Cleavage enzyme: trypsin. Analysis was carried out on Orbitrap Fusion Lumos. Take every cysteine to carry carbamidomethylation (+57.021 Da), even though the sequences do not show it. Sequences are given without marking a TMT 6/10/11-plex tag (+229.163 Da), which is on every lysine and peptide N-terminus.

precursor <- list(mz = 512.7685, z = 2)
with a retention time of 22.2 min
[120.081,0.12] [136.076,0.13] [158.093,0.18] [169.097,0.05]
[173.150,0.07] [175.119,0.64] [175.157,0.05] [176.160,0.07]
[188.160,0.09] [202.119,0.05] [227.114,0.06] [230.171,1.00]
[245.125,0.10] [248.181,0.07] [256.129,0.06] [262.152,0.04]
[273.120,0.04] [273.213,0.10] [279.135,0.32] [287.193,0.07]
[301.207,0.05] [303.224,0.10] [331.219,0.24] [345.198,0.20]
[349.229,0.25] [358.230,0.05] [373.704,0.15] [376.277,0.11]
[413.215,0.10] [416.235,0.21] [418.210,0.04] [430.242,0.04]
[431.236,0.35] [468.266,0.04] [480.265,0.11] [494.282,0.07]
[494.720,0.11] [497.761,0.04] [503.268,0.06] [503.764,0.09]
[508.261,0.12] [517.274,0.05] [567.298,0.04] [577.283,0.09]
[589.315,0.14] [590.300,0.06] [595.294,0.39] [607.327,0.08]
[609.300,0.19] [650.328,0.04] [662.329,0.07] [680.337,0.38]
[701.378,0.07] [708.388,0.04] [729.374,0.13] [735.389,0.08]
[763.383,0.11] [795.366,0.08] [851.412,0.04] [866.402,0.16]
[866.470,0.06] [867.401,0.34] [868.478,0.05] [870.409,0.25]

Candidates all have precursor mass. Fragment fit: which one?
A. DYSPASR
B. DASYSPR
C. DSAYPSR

A - DYSPASR. Totals of matched b and y ions: 9 for A, 6 for B and 6 for C.

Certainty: high, 95%
Assigned peaks: y1 (175.119) | y2 (262.152) | y4 (430.242) | y5 (517.274) | y6 (680.337) | b1 (345.198) | b2 (508.261) | b3 (595.294) | b5 (763.383) | y1-NH3 (158.093) | y2-NH3 (245.125) | y4-NH3 (413.215) | y6-H2O (662.329) | b3-H2O (577.283) | a2 (480.265) | a3 (567.298) | a5 (735.389) | parent-H2O(2+) (503.764) | internal-SPA (256.129) | imm Y (136.076) | cleaved tag (230.171)